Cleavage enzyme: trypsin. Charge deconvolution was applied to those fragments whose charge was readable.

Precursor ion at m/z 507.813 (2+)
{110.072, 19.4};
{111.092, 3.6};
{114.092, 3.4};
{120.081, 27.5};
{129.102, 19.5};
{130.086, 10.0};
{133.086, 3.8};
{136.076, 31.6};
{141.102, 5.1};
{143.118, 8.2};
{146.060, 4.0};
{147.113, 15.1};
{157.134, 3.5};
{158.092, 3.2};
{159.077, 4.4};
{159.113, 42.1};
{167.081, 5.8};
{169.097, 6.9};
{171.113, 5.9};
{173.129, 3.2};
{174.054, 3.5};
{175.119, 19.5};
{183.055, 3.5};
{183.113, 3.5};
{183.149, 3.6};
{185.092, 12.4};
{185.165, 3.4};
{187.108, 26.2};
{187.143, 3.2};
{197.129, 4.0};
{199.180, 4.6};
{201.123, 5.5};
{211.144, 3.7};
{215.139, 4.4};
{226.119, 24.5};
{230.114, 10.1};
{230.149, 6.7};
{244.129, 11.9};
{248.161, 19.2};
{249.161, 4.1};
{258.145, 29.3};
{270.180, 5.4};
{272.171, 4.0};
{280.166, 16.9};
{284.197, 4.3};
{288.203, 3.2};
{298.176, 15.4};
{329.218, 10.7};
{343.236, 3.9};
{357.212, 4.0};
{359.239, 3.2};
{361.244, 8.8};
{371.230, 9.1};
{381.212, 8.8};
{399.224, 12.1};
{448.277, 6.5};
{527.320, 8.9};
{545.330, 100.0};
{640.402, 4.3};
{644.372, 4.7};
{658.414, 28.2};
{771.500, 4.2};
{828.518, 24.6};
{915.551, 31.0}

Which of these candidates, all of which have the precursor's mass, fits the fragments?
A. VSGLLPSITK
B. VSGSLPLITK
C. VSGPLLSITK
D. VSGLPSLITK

A = VSGLLPSITK. Matching b and y ions: 12 for A, 8 for B, 9 for C and 10 for D.

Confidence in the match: very strong, 99%
Peaks accounted for:
  129.102 y1-H2O
  130.086 y1-NH3
  143.118 GL-CO internal
  147.113 y1
  159.113 a2
  167.081 PS-H2O internal
  169.097 b2-H2O
  171.113 GL internal
  173.129 SI-CO internal
  183.113 SI-H2O internal
  183.149 LP-CO internal
  185.092 PS internal
  187.108 b2
  187.143 IT-CO internal
  197.129 IT-H2O internal
  201.123 SI internal
  211.144 LP internal
  215.139 IT internal
  226.119 b3-H2O
  230.149 y2-H2O
  244.129 b3
  248.161 y2
  258.145 SGL internal
  280.166 LPS-H2O internal
  284.197 GLL internal
  298.176 LPS internal
  329.218 a4
  343.236 y3-H2O
  357.212 b4
  361.244 y3
  371.230 SGLL internal
  399.224 PSIT internal
  448.277 y4
  527.320 y5-H2O
  545.330 y5
  640.402 y6-H2O
  658.414 y6
  771.500 y7
  828.518 y8
  915.551 y9